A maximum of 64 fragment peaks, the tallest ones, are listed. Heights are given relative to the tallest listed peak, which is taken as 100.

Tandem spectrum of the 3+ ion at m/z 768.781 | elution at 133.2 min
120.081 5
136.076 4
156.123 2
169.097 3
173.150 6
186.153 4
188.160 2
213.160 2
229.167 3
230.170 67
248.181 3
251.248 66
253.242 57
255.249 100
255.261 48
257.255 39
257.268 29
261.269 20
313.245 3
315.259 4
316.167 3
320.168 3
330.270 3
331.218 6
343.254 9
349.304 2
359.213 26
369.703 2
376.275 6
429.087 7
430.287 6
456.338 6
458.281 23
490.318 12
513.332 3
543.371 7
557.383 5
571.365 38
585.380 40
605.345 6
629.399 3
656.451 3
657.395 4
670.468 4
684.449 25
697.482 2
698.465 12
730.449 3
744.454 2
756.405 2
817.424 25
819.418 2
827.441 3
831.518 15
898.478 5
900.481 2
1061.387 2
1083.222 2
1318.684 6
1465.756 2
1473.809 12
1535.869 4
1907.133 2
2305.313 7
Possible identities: {"(tmt)-EVLLFPAMK(tmt)PDDNK(tmt)": "high, 99%"}
PTMs: a TMT 6/10/11-plex tag on the N-terminus, a TMT 6/10/11-plex tag on K9 and a TMT 6/10/11-plex tag on K14; Chemical formula: C97[13C]12H177N20[15N]3O28S; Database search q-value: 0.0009; Order not fixed by the main ion series: P6-K9, P10-D11
Peak labels:
* 230.170 = cleaved tag
* 571.365 = b3
* 359.213 = b1
* 817.424 = y5
* 684.449 = b4
* 458.281 = b2
* 831.518 = b5
* 490.318 = y2
* 1473.809 = y9
* 543.371 = a3
* 376.275 = y1
* 605.345 = y3
* 331.218 = a1
* 430.287 = a2
* 120.081 = imm(F)
* 657.395 = int(PAMK(tmt))
* 316.167 = int(FPA)
* 656.451 = a4
* 744.454 = b9 2+

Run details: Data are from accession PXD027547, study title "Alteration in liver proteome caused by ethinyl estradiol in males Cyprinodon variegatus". In terms of species, the sample is from Cyprinodon variegatus. The sample: run type: fraction series; material: liver; sex: male; TMT mix: 5 ethinyl estradiol 100 ng/L pools and 5 solvent control (DMSO) pools; time: 7 days exposure. Proteolysis was carried out with trypsin. Instrument of acquisition: LTQ Orbitrap Elite.